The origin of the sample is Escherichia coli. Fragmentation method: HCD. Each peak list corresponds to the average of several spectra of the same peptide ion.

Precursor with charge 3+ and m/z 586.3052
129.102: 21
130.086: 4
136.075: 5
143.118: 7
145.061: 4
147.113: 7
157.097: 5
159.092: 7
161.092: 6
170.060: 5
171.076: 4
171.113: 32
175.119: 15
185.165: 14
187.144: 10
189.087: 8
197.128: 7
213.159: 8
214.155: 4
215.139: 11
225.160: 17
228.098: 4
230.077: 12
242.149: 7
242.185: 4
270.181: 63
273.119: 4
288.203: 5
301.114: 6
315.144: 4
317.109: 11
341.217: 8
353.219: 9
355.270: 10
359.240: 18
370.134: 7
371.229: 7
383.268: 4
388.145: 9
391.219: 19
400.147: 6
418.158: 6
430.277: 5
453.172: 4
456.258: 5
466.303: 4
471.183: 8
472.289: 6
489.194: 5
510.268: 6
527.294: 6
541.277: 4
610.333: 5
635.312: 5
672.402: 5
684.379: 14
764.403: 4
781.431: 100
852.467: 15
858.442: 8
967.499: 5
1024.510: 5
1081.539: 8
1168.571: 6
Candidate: IGVLTSGGDAPGM[+57.0215]NAAIR
Est. probability: 85%
Alternatives: anything else (15%)
Modifications: carbamidomethylation on M13; Chemical formula: C73H125N23O25S; Source protein: ATP-dependent 6-phosphofructokinase isozyme 1 (pfkA, P0A796); Location: 5-22; Order taken from the database: I1-G2, T5-N14
Annotation: 270.181 b3 | 171.113 b2 | 359.240 y3 | 175.119 y1 | 230.077 internal GGD | 317.109 internal SGGD | 355.270 a4 | 143.118 a2 | 371.229 internal GVLT | 301.114 internal GGDA | 527.294 y5-NH3 | 288.203 y2 | 430.277 y4 | 383.268 b4 | 242.185 a3 | 466.303 b5-H2O